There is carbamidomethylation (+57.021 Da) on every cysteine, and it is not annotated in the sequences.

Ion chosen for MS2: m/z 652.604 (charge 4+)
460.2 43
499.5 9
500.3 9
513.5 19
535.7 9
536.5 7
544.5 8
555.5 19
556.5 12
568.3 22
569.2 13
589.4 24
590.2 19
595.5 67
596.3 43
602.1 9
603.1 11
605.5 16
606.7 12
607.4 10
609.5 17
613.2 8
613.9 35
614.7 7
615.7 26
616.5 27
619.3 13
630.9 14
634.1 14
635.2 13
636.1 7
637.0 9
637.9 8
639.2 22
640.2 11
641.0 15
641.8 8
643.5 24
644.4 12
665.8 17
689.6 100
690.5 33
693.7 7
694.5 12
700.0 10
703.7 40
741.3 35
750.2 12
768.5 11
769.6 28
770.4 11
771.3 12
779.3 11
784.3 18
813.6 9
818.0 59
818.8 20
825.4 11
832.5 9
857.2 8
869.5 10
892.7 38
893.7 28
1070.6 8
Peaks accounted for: y12 2+ at 641.0, y13 2+ +P at 689.6, y13 3+ at 460.2, y17 3+ at 613.9, y19 3+ +LR at 703.7, y20 3+ +I at 741.3, y22 3+ +TE at 818.0, b5 at 500.3, b6 +L at 613.2, b10 at 1070.6, b13 2+ +CPA at 700.0, y14 2+ or b7 at 769.6
Peptide: GVTEILRDGECPAVITPSKPLAQR
Confidence in the match: secure
Chemical formula: C112H191N33O36S | Explained intensity: 32% | Bonds covered: 9 of 23 | Protein's organism: Mus musculus

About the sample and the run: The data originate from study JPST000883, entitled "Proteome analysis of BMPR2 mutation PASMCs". Organism of origin: Mus musculus. Experimental condition: material: pulmonary artery smooth muscle cells; treatment: hypoxia. The proteins were cleaved with trypsin. What were the spectra measured on? Orbitrap Fusion ETD. Fragment tolerance: 0.5 m/z.